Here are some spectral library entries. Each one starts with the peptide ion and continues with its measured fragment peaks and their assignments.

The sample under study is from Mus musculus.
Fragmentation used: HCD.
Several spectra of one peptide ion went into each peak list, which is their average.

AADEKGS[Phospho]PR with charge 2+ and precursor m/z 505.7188
(84.080,0.023) imm(K-NH3)
(112.050,0.071)
(115.086,0.212) a2
(129.101,0.183)
(136.060,0.026)
(143.081,0.186) b2
(152.055,0.159)
(175.117,0.126) y1
(187.070,0.020) internal-AD
(217.080,0.020) internal-DE-CO
(240.131,0.074)
(245.074,0.083) internal-DE
(255.143,0.073) y2-NH3
(258.107,0.207) b3
(272.169,1.000) y2
(312.642,0.020) y5 2+
(319.170,0.058)
(320.655,0.020)
(328.177,0.025) y6-H3PO4 2+
(359.152,0.022) a4
(368.160,0.108) y6-H2O 2+
(377.165,0.071) y6 2+
(385.690,0.070) y7-H3PO4 2+
(387.145,0.064) b4
(398.211,0.244) y4-H3PO4
(421.208,0.060) y8-H3PO4 2+
(434.678,0.067) y7 2+
(447.721,0.023)
(448.218,0.052)
(456.727,0.396) precursor-H3PO4 2+
(465.729,0.073)
(470.196,0.094) y8 2+
(496.187,0.025) y4
(499.206,0.054)
(526.308,0.110) y5-H3PO4
(527.305,0.030) y5-H3PO4 iso1
(624.279,0.063) y5
(641.282,0.263) b7-H3PO4
(655.342,0.074) y6-H3PO4
(770.371,0.087) y7-H3PO4
Match confidence: confident, 99%